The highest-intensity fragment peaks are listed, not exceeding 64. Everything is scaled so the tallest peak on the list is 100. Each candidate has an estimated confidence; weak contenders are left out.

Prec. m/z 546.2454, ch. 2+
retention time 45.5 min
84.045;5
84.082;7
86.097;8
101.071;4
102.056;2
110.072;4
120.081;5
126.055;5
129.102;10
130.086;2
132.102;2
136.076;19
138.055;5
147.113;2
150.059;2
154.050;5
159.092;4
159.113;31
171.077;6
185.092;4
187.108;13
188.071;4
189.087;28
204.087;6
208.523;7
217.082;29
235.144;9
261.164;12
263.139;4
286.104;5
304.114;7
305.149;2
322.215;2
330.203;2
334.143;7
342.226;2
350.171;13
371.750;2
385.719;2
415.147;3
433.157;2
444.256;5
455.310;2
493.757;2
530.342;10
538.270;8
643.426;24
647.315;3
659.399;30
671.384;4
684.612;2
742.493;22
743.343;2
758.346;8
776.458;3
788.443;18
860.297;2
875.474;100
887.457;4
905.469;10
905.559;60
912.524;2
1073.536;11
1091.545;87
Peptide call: TPNPGYQPSM
Conf.: 60%
Measured neutral mass: 1090.476 Da
Ion assignments: imm Q-NH3 (84.045) | imm Q (101.071) | imm Y (136.076) | y1 (150.059) | y3 (334.143) | b7 (758.346)
Looks chimeric with: SESELGRKW, charge 2, m/z 546.28; its peaks: b2 (217.082) | b3 (304.114) | b4 (433.157) | y5 (659.399) | y6 (788.443) | y7 (875.474) | b8 (887.457)

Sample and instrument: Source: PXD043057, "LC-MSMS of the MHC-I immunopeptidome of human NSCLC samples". Source organism: Homo sapiens. Sample conditions: material: lung tumor tissue; clinical group: non-small cell lung carcinoma; extract: MHC class I immunoprecipitation (W6/32), eluted peptides. Digestion enzyme: none used. These spectra were measured on orbitrap.